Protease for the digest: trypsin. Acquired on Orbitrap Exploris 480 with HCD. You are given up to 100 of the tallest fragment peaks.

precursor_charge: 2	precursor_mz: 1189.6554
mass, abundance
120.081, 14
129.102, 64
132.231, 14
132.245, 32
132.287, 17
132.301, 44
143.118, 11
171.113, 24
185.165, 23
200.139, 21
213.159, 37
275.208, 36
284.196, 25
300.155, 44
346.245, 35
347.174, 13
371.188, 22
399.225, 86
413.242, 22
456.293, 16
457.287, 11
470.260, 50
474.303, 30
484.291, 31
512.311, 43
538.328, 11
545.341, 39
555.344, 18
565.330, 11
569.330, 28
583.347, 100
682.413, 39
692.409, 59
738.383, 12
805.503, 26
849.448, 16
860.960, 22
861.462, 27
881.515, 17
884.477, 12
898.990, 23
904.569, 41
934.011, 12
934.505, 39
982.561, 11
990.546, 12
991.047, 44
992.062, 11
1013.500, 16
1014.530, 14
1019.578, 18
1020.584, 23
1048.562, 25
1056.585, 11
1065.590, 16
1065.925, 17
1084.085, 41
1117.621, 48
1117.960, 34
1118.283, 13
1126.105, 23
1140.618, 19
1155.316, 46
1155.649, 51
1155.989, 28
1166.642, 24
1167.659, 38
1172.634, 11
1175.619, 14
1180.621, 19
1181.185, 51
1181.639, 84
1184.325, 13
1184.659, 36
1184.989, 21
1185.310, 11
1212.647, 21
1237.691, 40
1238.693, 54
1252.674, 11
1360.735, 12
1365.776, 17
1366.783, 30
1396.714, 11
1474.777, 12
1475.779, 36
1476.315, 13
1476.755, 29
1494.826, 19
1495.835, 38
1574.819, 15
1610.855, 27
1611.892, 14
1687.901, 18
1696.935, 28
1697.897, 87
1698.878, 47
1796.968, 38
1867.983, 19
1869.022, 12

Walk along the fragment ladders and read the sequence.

The precursor ion (m/z 1189.6554, charge 2+) has a neutral mass of 2377.296 Da.

y series, read from the C-terminus, starting from water plus a proton (19.018):
y2 275.208: +256.190 = a gap consistent with K + K
y3 346.245: +71.037 = A
y4 474.303: +128.058 = Q
y5 545.341: +71.038 = A
y6 692.409: +147.068 = F
y7 805.503: +113.094 = L/I
y8 904.569: +99.066 = V
y9 1019.578: +115.009 = D
y10 1166.642: +147.064 = F
y11 1237.691: +71.049 = A
y12 1365.776: +128.085 = K
y13 1494.826: +129.050 = E
Last y ion to whole peptide (MH+): 883.48 = unidentified residues

b series, N-terminal end first, starting from the mass of a proton (1.007):
b2 213.159: +212.152 = a gap (could be L/I + V, in either order)
b3 284.196: +71.037 = A
b4 399.225: +115.029 = D
b5 512.311: +113.086 = L/I
b6 583.347: +71.036 = A
b7 682.413: +99.066 = V
b9 884.477: +202.064 = a gap (could be A + M, or C + V, or D + S, in either order)
b10 1013.500: +129.023 = E
b12 1212.647: +199.147 = a gap (could be A + K, in either order)

What the steps support is [gap 212.152]ADLAV[gap 202.064]EKAFDVLFAQA[gap 256.190]; they leave the rest open. Any L could be I.

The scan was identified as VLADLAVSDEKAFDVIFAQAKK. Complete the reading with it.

VL weighs 212.152, for the gap of 212.152.
SD weighs 202.059, for the gap of 202.064.
KK weighs 256.190, for the gap of 256.190.
Calculated mass 2377.289 Da; observed 2377.296 Da.

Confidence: 99%
Assigned peaks: 583.347 is b6, 399.225 is b4, 129.102 is y1-H2O, 692.409 is y6, 1238.693 is y11 13C, 300.155 is LAD internal, 512.311 is b5, 904.569 is y8, 1237.691 is y11, 682.413 is b7, 545.341 is y5, 213.159 is b2, 1184.659 is a12, 275.208 is y2, 346.245 is y3, 474.303 is y4, 805.503 is y7, 284.196 is b3, 1166.642 is y10, 185.165 is a2, 1020.584 is y9 13C, 413.242 is LADL internal, 1212.647 is b12, 1494.826 is y13, 1019.578 is y9, 1365.776 is y12, 456.293 is y4-H2O, 1013.500 is b10, 120.081 is imm F, 347.174 is FAQ internal, 990.546 is y18++, 884.477 is b9, 934.011 is y17++, 565.330 is b6-H2O